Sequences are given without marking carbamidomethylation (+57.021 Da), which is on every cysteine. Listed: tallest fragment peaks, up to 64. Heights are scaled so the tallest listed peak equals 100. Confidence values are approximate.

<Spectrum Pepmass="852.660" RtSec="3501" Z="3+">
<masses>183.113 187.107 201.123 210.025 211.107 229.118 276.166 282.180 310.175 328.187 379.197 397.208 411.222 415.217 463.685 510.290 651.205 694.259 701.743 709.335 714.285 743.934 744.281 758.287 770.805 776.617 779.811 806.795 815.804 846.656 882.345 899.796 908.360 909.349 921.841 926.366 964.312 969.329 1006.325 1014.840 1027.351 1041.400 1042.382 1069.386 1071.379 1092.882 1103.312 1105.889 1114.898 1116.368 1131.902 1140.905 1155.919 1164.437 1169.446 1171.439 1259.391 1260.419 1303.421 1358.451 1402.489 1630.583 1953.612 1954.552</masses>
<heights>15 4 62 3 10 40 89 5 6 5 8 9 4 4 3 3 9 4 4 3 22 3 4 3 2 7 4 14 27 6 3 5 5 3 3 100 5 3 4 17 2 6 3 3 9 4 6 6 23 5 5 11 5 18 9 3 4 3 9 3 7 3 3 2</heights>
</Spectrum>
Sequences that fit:
- EVVSLTEACCAEGADPDCYDTR plus a calcium ion in place of two protons (+37.947 Da), site not determined 40%
Measured neutral mass: 2554.958 Da
Interpreted peaks:
mz,ion
276.166,y2+
714.285,y5+
926.366,y7+
463.685,y7++
1041.400,y8+
1169.446,y10+
964.312,y16++
1014.840,y17++
1071.379,y18++
1114.898,y19++
1164.437,y20++
776.617,y20+++
229.118,b2+
328.187,b3+
415.217,b4+
1630.583,b15+
908.360,y7-H2O+
909.349,y7-NH3+
1006.325,y17-NH3++
1105.889,y19-H2O++
1155.919,y20-NH3++
211.107,b2-H2O+
310.175,b3-H2O+
397.208,b4-H2O+
510.290,b5-H2O+
201.123,a2+
846.656,p-H2O+++
187.107,int. VS
651.205,int. PDCYD

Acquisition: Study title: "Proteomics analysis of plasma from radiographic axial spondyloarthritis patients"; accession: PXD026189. Species: Homo sapiens. Conditions of this sample: material: depleted plasma; time: baseline; treatment: none (pre-treatment); clinical group: axial spondyloarthritis, responder. The protease here was trypsin. These spectra were measured on Q Exactive HF.